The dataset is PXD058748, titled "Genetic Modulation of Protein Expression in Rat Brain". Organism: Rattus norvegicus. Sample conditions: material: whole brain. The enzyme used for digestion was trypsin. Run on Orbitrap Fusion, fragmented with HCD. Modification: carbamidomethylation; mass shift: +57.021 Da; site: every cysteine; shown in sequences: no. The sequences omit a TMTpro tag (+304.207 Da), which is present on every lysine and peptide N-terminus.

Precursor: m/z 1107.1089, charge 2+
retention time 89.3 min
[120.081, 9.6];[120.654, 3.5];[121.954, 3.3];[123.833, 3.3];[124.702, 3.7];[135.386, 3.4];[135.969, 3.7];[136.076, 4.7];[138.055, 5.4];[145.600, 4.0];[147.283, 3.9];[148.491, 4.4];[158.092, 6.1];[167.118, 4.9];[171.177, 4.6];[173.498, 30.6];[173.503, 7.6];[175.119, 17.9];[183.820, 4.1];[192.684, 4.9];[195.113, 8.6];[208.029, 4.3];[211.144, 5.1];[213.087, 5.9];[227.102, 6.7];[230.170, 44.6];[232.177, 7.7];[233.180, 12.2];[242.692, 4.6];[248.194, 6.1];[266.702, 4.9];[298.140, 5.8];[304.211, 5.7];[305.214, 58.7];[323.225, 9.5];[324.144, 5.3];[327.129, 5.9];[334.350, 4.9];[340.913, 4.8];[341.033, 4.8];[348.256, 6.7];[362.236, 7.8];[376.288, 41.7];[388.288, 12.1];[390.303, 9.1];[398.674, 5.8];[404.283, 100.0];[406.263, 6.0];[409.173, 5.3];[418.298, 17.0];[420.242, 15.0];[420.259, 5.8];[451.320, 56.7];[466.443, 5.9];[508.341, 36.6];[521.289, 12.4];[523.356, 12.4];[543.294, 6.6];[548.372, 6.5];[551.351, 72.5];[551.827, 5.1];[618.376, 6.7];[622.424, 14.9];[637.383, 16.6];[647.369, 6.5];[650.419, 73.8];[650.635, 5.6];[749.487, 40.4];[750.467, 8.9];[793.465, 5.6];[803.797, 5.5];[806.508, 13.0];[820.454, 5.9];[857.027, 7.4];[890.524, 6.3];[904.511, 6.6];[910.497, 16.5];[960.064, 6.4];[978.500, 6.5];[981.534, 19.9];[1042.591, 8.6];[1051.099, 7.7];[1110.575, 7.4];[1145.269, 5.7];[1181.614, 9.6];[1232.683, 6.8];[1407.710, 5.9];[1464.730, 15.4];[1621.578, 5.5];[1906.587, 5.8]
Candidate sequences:
1. VFVVGPEAEACLEGK	very high, 99%
Modified residues: only the fixed ones; Share of listed intensity explained: 57%; Backbone bonds with an ion: 13 of 14; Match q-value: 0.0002; Protein: Splicing factor, arginine/serine-rich 19 (Scaf1, Q63624); Location: 346-360; Organism: Rattus norvegicus
Peak labels: {"404.28": "b1", "650.42": "b3", "551.35": "b2", "305.21": "cleaved tag", "451.32": "y1", "376.29": "a1", "749.49": "b4", "508.34": "y2", "981.53": "y6", "637.38": "y3", "910.50": "y5", "1464.73": "y11", "622.42": "a3", "806.51": "b5", "523.36": "a2", "120.08": "imm. F", "1181.61": "y8", "750.47": "y4", "1110.58": "y7", "1232.68": "b9", "227.10": "internal PE", "1407.71": "y10", "298.14": "internal PEA"}